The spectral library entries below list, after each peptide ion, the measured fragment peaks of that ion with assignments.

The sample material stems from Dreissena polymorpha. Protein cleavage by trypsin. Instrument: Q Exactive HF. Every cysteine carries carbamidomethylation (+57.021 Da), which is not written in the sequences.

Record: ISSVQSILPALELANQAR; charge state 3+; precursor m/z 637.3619
<peaks>
136.075 11
141.102 20 [internal PA-CO]
169.097 42 [internal PA]
173.129 17 [a2+]
175.119 30 [y1+]
201.123 19 [b2+]
215.139 11
228.133 8 [internal VQ]
243.131 13
246.157 13 [y2+]
256.129 8
270.144 13 [b3-H2O+]
282.182 21 [internal LPA]
311.171 9
369.212 9 [b4-H2O+]
374.214 10 [y3+]
383.228 10
402.200 8 [internal SSVQ]
411.225 20 [internal PALE]
471.227 8 [y4-NH3+]
488.257 43 [y4+]
497.271 8 [b5-H2O+]
524.308 10 [internal PALEL]
541.800 9 [y10++]
559.294 100 [y5+]
566.294 11
584.302 14 [b6-H2O+]
602.316 8 [b6+]
672.379 76 [y6+]
679.379 8
697.388 16 [b7-H2O+]
715.402 13 [b7+]
784.396 8 [y7-NH3+]
801.421 68 [y7+]
828.481 9 [b8+]
914.507 34 [y8+]
985.538 27 [y9+]
997.569 9
1065.571 9 [y10-NH3+]
1082.595 62 [y10+]
</peaks>
Confidence: 0.99

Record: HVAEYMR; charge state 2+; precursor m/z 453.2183
<peaks>
70.066 6
72.082 5 [imm V]
84.081 6
86.097 9
104.054 4 [imm M]
110.072 100 [imm H]
112.088 1 [imm R-NH3]
127.088 1
129.102 14
136.076 8 [imm Y]
138.066 9
158.094 5 [y1-NH3+]
164.118 15
171.114 2 [internal VA]
175.119 21 [y1+]
192.114 4
201.088 4 [internal AE]
209.140 70 [a2+]
237.134 24 [b2+]
267.117 2 [internal YM-CO]
289.131 9 [y2-NH3+]
290.163 5 [b3-H2O+]
293.114 1 [internal EY]
295.113 2 [internal YM]
300.157 2 [internal VAE]
364.150 6 [internal AEY]
437.219 1
463.221 1 [internal VAEY]
469.222 12 [y3+]
525.121 1
598.265 4 [y4+]
663.327 2
669.302 47 [y5+]
768.367 19 [y6+]
</peaks>
Confidence: 0.99

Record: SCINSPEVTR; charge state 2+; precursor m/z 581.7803
<peaks>
86.097 41 [imm L/I]
94.002 2
105.066 79
110.072 4
129.102 6
131.082 11
133.043 3 [imm C(cam)]
142.492 2
157.061 2
175.119 10 [y1+]
183.113 2
202.082 2 [internal NS]
213.033 26
214.111 7
220.075 19 [a2+]
227.103 2 [internal PE]
246.127 11 [internal CI-CO]
248.070 100 [b2+]
252.134 2
270.145 24
274.122 2 [internal CI]
276.166 12 [y2+]
326.173 2 [internal PEV]
361.155 6 [b3+]
375.234 9 [y3+]
584.303 3 [y5-NH3+]
601.331 48 [y5+]
688.364 37 [y6+]
707.308 3
784.381 6
785.379 18 [y7-NH3+]
802.405 100 [y7+]
897.484 3 [y8-H2O+]
898.463 9 [y8-NH3+]
915.488 63 [y8+]
</peaks>
Confidence: 0.99